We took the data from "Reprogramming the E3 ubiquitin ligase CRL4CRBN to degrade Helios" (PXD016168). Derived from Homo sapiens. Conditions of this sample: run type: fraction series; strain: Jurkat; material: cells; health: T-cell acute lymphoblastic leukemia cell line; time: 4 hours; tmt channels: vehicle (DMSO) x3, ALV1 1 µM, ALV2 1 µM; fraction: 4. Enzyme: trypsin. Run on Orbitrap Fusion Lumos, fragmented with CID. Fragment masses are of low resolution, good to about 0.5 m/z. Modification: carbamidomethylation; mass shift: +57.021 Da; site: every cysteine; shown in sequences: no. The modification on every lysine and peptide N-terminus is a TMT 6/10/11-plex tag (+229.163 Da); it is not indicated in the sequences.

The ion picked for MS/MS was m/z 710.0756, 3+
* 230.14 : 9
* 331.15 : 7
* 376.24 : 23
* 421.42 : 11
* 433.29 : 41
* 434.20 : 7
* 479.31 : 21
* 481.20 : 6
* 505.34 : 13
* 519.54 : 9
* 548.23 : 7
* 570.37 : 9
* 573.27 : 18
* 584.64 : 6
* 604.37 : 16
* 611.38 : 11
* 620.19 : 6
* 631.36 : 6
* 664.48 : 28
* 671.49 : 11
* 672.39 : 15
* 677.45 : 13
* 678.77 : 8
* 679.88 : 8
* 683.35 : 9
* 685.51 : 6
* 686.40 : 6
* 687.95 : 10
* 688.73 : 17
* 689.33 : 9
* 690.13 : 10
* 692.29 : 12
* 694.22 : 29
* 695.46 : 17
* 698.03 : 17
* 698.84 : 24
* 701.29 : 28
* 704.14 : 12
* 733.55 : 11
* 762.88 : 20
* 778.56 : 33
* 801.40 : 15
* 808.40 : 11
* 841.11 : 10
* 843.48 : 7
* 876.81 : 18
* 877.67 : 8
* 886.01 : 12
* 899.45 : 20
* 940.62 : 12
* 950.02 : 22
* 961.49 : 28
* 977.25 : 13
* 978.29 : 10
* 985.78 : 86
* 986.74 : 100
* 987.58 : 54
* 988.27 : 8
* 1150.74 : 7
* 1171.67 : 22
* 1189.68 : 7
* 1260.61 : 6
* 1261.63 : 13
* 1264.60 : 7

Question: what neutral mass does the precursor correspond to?
Take the m/z, subtract 1.00728, multiply what remains by 3, and you get 2127.205 Da.

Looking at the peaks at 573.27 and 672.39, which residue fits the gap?
Taking the difference yields 99.12, in agreement with valine (V), residue mass 99.07.

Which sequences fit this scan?
TLEVERPLPMEVEK, almost certain, 99%

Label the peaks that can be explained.
- y11++, 778.56
- y6, 961.49
- y9++, 664.48
- b10++, 698.84
- y1, 376.24
- y8, 1171.67
- b6++, 479.31
- y13++, 899.45
- b11++, 762.88
- b13++, 876.81
- b3, 573.27
- y3, 604.37
- b5, 801.40
- b4, 672.39
- y2, 505.34
- p-H2O+++, 704.14
- b10-H2O++, 689.33
- y11+++ or b7-NH3++, 519.54
- b8-NH3, 1150.74
- b9, 1264.60
- b1, 331.15
- b8++, 584.64
- y6++, 481.20

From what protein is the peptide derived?
Hepatoma-derived growth factor (HDGF, P51858), residues 184 to 197.

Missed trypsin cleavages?
None were missed.